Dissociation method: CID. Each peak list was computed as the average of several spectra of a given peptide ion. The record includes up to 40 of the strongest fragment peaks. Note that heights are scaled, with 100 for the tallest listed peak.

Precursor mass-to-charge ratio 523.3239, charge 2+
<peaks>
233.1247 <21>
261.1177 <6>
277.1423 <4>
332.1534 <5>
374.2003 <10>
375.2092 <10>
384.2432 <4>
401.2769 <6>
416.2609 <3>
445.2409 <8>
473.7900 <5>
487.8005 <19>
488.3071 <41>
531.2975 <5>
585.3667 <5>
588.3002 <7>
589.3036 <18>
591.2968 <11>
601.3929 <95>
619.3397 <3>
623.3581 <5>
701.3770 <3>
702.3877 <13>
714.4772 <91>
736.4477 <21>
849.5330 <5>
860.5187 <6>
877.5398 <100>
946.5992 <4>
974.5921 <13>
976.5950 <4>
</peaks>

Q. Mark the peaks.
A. 401.2769 y3 +LLR | 488.3071 y4 +S | 601.3929 y5 +L | 714.4772 y6 +I | 877.5398 y7 +Y | 974.5921 y8 +P | 487.8005 y8 2+ | 332.1534 b3 +APY | 445.2409 b4 +I | 860.5187 y7-NH3 | 233.1247 internal-PY-CO | 261.1177 internal-PY | 374.2003 internal-PYI

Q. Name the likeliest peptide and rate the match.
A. APYILSLLR
Conf.: almost certain, 99%

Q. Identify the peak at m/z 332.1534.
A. That peak, m/z 332.1534, is b3: the first 3 residues (APY), charge 1+.

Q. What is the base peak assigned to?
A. The peak at m/z 877.5398 is the ion y7, which here means the last 7 residues (YILSLLR), charge 1+.

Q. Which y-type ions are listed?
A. y3, y4, y5, y6, y7 and y8.

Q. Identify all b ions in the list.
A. b3 and b4.